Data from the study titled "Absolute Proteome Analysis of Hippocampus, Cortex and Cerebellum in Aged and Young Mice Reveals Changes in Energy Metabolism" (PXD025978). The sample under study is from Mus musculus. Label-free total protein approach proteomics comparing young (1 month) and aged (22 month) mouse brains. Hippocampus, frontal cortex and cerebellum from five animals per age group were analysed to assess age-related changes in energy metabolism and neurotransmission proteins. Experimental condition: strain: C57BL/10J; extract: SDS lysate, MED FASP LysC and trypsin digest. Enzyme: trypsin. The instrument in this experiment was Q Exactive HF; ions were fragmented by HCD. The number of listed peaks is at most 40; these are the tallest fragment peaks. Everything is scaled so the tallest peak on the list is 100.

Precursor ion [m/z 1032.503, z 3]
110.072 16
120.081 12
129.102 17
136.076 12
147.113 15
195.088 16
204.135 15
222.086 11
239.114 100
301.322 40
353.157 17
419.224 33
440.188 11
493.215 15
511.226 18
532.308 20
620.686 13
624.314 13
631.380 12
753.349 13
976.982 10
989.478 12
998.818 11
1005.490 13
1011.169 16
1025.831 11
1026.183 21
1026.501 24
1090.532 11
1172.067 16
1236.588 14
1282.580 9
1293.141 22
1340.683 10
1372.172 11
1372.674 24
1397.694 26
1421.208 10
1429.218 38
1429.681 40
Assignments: 147.11 [y(1)] | 204.14 [y(2)] | 419.22 [y(4)] | 532.31 [y(5)] | 631.38 [y(6)] | 976.98 [y(18)^2+] | 1090.53 [y(20)^2+] | 1172.07 [y(21)^2+] | 1236.59 [y(22)^2+] | 1293.14 [y(23)^2+] | 1372.17 [y(25)^2+] | 1429.22 [y(26)^2+] | 998.82 [y(27)^3+] | 239.11 [b(2)] | 353.16 [b(3)] | 440.19 [b(4)] | 511.23 [b(5)] | 624.31 [b(6)] | 753.35 [b(7)] | 1282.58 [b(23)^2+] | 129.10 [y(1)-18] | 493.22 [b(5)-18] | 1011.17 [p-64^3+] | 1026.50 [p-18^3+] | 110.07 [imm(H)] | 120.08 [imm(F)] | 136.08 [imm(Y)] | 1372.67 [y(25)^2+ 13C]
Peptide call: THNSALEYNIFEGM(+15.99)ECRGSPLVVISQGK - 0.90
Backbone bonds with an ion: 14 of 27
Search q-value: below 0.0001
From protein: Dihydropyrimidinase-related protein 2 (Dpysl2, O08553)
Observed mass: 3094.487 Da
Order not shown by the fragments: N9-I10, F11-V22, S25-Q26